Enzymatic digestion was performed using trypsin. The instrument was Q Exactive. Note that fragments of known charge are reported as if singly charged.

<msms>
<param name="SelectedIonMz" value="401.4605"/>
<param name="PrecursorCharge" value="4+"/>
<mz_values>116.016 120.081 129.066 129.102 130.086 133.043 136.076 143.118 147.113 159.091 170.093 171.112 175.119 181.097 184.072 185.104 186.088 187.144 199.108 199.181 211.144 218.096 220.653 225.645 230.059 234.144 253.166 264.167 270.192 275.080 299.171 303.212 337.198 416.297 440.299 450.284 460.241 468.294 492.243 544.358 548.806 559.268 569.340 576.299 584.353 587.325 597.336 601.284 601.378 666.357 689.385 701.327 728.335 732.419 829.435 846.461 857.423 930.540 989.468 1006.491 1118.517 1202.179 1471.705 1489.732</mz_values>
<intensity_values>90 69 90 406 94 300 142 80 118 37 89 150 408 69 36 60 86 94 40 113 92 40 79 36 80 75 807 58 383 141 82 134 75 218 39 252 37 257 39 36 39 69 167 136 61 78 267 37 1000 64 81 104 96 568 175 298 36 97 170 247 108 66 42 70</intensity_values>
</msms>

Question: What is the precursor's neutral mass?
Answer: 1601.813 Da, i.e. (m/z − 1.00728) × 4.

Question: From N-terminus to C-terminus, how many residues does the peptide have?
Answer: Peptide length = 13 residues.

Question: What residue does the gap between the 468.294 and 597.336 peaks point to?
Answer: Difference 129.042, in line with glutamate (E) (residue mass 129.043).

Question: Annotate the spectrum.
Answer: 175.12 y1 +R | 303.21 y2 +K | 416.30 y3 +L | 544.36 y4 +Q | 601.38 y5 +G | 732.42 y6 +M | 846.46 y7 +N | 1006.49 y8 +C(+57.02) | 1489.73 y12 | 270.19 b2 +IR | 468.29 b4 +PT | 597.34 b5 +E | 299.17 b5(2+) | 264.17 y4-NH3(2+) | 584.35 y5-NH3 | 829.44 y7-NH3 | 989.47 y8-NH3 | 1118.52 y9-NH3 | 559.27 y9-H2O(2+) | 253.17 b2-NH3 | 450.28 b4-H2O | 225.65 b4-H2O(2+) | 440.30 a4 | 569.34 a5 | 171.11 int(PT-CO) | 181.10 int(PT-H2O) | 186.09 int(GQ) | 199.11 int(PT) | 275.08 int(C(+57.02)N) | 133.04 imm. C(cam)

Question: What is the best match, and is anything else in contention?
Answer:
  IRPTEC(+57.02)NMGQLKR (99%)